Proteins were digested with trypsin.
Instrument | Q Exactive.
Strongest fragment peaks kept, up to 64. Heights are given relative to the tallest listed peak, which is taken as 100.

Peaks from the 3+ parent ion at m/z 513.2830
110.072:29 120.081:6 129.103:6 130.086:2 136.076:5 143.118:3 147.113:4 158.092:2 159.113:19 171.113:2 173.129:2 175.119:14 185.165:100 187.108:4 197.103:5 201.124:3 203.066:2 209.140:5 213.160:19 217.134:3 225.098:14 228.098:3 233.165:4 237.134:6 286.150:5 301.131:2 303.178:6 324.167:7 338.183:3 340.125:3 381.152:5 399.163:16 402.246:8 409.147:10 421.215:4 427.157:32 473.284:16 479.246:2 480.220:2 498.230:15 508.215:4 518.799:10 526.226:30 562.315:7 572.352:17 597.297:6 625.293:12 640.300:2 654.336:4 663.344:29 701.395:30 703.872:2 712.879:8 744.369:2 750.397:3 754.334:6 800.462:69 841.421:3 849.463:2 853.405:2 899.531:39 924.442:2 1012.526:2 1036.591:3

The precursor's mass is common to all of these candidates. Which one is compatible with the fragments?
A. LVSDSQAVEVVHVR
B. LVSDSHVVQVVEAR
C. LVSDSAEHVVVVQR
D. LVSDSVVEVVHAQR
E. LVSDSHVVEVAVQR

Which one? E, LVSDSHVVEVAVQR.

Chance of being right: 99%
Ions assigned:
imm. H: 110.072
int VA-28: 143.118
y1-17: 158.092
int VS-28: 159.113
int VA: 171.113
y1: 175.119
a2: 185.165
int VS: 187.108
int SH-28: 197.103
int SD: 203.066
int HV-28: 209.140
b2: 213.160
int SH: 225.098
int HV: 237.134
y2-17: 286.150
y2: 303.178
int SHV: 324.167
int DSH: 340.125
y3: 402.246
int SDSH: 427.157
y4: 473.284
y9^2: 518.799
y10^2: 562.315
y5: 572.352
y12-18^2: 654.336
y12^2: 663.344
y6: 701.395
y13-18^2: 703.872
y13^2: 712.879
y7: 800.462
y8: 899.531
y9: 1036.591